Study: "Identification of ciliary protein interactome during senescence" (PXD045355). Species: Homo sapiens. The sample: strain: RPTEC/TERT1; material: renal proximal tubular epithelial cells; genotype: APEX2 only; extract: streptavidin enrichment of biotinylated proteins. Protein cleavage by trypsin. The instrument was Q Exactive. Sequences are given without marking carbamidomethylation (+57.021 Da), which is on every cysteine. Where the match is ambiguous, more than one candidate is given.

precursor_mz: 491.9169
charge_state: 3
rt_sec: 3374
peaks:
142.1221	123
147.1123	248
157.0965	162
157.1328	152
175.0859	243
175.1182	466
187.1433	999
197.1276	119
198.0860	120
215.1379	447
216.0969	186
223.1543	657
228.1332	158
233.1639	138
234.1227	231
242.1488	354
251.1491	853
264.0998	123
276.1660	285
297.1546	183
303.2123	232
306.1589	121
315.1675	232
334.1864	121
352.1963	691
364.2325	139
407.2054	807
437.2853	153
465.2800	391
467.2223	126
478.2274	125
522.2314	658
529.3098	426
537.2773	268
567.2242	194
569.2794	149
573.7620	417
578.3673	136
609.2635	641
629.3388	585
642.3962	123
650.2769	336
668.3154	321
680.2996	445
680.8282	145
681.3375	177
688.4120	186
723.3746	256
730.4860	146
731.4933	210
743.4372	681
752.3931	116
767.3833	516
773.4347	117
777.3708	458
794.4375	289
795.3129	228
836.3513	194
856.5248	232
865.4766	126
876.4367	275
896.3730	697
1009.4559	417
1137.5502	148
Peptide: ITLHITDASDMTR
Confidence: 99%
Alternatives: none close
Modifications: none; Molecular formula: C61H104N18O22S; Matched intensity: 44%; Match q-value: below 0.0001; Neutral mass: 1472.729 Da
Ion assignments: 175.1182 y(1)+, 276.1660 y(2)+, 407.2054 y(3)+, 522.2314 y(4)+, 609.2635 y(5)+, 680.2996 y(6)+, 896.3730 y(8)+, 1009.4559 y(9)+, 573.7620 y(10)++, 680.8282 y(12)++, 215.1379 b(2)+, 465.2800 b(4)+, 578.3673 b(5)+, 794.4375 b(7)+, 865.4766 b(8)+, 197.1276 b(2)-H2O+, 187.1433 a(2)+, 437.2853 a(4)+, 334.1864 int TLH-H2O, 352.1963 int TLH, 364.2325 int LHI, 467.2223 int HITD